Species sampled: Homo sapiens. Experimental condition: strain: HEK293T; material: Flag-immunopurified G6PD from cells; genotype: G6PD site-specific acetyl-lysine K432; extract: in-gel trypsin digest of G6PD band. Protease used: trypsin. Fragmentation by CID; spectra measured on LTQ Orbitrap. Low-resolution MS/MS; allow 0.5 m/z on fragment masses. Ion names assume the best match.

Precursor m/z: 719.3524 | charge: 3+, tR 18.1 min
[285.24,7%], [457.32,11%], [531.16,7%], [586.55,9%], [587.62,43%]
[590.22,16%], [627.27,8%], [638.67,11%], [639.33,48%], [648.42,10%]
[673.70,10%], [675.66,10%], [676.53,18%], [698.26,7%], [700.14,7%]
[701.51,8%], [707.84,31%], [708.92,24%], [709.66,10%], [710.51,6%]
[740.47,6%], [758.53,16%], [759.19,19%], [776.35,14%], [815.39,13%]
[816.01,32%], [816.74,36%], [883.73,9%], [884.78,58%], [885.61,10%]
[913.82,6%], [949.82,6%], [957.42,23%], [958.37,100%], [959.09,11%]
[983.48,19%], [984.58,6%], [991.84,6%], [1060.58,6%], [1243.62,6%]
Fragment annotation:
457.32	y6(2+)
531.16	y7(2+)
587.62	y8(2+)
590.22	y14(3+)
639.33	y15(3+)
648.42	y4
673.70	y10(2+)
740.47	b6
758.53	y12(2+)
776.35	y5
816.01	y13(2+)
884.78	y14(2+)
958.37	y15(2+)
983.48	b9
984.58	b9+i
991.84	b16(2+)
1060.58	y7
1243.62	b11
Call: LQFHDVAGDIFHQQC(+57.02)K(+57.02)R (moderate)